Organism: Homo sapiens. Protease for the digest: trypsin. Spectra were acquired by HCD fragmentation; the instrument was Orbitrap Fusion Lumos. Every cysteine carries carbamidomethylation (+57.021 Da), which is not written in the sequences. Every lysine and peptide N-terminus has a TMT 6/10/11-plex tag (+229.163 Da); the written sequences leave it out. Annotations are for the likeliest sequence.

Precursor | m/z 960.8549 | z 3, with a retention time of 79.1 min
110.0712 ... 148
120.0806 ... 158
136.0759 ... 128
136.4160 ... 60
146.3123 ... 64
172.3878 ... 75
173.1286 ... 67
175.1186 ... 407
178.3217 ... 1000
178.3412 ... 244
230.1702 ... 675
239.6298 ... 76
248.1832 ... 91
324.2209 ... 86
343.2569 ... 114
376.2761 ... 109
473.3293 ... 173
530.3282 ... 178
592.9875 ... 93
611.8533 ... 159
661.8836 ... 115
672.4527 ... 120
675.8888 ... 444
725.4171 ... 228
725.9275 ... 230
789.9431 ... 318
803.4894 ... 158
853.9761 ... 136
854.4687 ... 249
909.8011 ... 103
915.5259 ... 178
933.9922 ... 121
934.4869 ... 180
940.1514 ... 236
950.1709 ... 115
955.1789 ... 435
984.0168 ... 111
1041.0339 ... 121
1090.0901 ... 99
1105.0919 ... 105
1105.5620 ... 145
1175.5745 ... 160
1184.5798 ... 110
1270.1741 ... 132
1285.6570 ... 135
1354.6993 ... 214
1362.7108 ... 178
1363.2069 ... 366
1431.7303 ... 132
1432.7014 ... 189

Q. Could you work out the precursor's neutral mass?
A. 2879.543 Da, where the mass equals 3 times (m/z − 1.00728).

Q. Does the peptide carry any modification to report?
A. No.

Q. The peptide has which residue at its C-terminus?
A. The residue is arginine (R).

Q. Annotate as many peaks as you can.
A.
mz,ion
136.0759,imm Y
175.1186,y1
230.1702,intact tag
343.2569,b1
530.3282,b5^2
611.8533,b6^2
672.4527,y6
675.8888,b7^2
725.4171,b8^2
789.9431,b9^2
853.9761,b10^2
915.5259,y8
933.9922,b11^2
934.4869,b11^2 M+1
955.1789,precursor-NH3^3
1090.0901,y16^2
1175.5745,b16-NH3^2
1285.6570,y11-NH3
1431.7303,y12

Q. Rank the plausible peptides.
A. LTEEKYQVEQCVNEASIIIR 0.99

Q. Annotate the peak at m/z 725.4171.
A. That peak, m/z 725.4171, is b8^2: the first 8 residues (LTEEKYQV), charge 2+.

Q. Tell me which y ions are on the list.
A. y1, y6, y8, y12 and y16.

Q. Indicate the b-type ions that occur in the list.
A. b1, b5, b6, b7, b8, b9, b10 and b11.